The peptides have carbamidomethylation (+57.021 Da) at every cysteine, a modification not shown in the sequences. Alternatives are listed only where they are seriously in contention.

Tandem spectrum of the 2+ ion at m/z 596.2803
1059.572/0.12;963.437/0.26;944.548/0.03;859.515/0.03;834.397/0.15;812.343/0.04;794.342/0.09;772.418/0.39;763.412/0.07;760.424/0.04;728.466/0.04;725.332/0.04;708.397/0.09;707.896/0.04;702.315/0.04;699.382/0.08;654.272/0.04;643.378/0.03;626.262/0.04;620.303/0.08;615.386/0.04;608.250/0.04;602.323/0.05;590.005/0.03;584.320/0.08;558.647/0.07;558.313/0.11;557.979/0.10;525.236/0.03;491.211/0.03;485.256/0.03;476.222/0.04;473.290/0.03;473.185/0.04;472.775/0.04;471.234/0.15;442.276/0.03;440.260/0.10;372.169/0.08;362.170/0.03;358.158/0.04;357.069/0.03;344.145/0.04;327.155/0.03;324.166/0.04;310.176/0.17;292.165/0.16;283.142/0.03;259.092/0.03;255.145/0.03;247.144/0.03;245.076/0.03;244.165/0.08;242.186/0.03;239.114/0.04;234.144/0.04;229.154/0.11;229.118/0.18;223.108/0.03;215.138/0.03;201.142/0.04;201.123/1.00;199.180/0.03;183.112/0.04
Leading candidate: DIEDVFYKY
How sure: 98%
Modified residues: none | Theoretical neutral mass: 1190.5496 Da | Precursor mass error: -2.9 ppm | Intensity explained: 42% | Taxon: Homo sapiens | Precursor neutral mass: 1190.546 Da
Peak assignments:
1059.572/0.12 unassigned;963.437/0.26 y7+;944.548/0.03 unassigned;859.515/0.03 unassigned;834.397/0.15 y6+;812.343/0.04 unassigned;794.342/0.09 unassigned;772.418/0.39 unassigned;763.412/0.07 unassigned;760.424/0.04 unassigned;728.466/0.04 unassigned;725.332/0.04 unassigned;708.397/0.09 unassigned;707.896/0.04 unassigned;702.315/0.04 unassigned;699.382/0.08 unassigned;654.272/0.04 unassigned;643.378/0.03 unassigned;626.262/0.04 unassigned;620.303/0.08 y4+;615.386/0.04 unassigned;608.250/0.04 unassigned;602.323/0.05 unassigned;590.005/0.03 unassigned;584.320/0.08 unassigned;558.647/0.07 unassigned;558.313/0.11 unassigned;557.979/0.10 unassigned;525.236/0.03 unassigned;491.211/0.03 internal EDVF;485.256/0.03 unassigned;476.222/0.04 unassigned;473.290/0.03 unassigned;473.185/0.04 b4+;472.775/0.04 unassigned;471.234/0.15 unassigned;442.276/0.03 unassigned;440.260/0.10 unassigned;372.169/0.08 unassigned;362.170/0.03 internal DVF;358.158/0.04 b3+;357.069/0.03 unassigned;344.145/0.04 internal EDV;327.155/0.03 unassigned;324.166/0.04 unassigned;310.176/0.17 y2+;292.165/0.16 y2-H2O+;283.142/0.03 unassigned;259.092/0.03 unassigned;255.145/0.03 unassigned;247.144/0.03 unassigned;245.076/0.03 unassigned;244.165/0.08 unassigned;242.186/0.03 unassigned;239.114/0.04 unassigned;234.144/0.04 unassigned;229.154/0.11 unassigned;229.118/0.18 b2+;223.108/0.03 unassigned;215.138/0.03 unassigned;201.142/0.04 unassigned;201.123/1.00 a2+;199.180/0.03 unassigned;183.112/0.04 unassigned

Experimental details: This one is from Homo sapiens. Conditions of this sample: material: cell lysate tryptic digest; method: 1D RP UHPLC-MS/MS, 480 min gradient. Ions fragmented via HCD.